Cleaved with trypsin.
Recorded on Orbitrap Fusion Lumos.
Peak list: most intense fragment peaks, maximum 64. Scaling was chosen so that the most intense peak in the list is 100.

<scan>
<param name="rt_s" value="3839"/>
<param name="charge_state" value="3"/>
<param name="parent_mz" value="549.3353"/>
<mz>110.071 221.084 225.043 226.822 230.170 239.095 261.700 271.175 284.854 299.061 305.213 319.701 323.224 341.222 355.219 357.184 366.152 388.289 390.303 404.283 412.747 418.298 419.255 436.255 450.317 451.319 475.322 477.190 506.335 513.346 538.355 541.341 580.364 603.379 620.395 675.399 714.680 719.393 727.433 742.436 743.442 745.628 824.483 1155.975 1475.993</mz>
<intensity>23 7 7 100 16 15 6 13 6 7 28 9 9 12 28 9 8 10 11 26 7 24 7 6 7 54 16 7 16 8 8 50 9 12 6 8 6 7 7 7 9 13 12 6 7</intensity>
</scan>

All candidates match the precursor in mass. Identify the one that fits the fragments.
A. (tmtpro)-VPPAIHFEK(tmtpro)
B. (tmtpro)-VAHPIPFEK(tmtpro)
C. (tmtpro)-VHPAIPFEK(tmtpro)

C = (tmtpro)-VHPAIPFEK(tmtpro). The number of matched b and y ions is 4 for A, 8 for B and 10 for C.

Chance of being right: 0.99
Assignments:
- 451.319: y1
- 580.364: y2
- 727.433: y3
- 824.483: y4
- 412.747: y4++
- 404.283: b1
- 541.341: b2
- 271.175: b2++
- 319.701: b3++
- 355.219: b4++
- 513.346: a2
- 110.071: immonium H
- 305.213: intact tag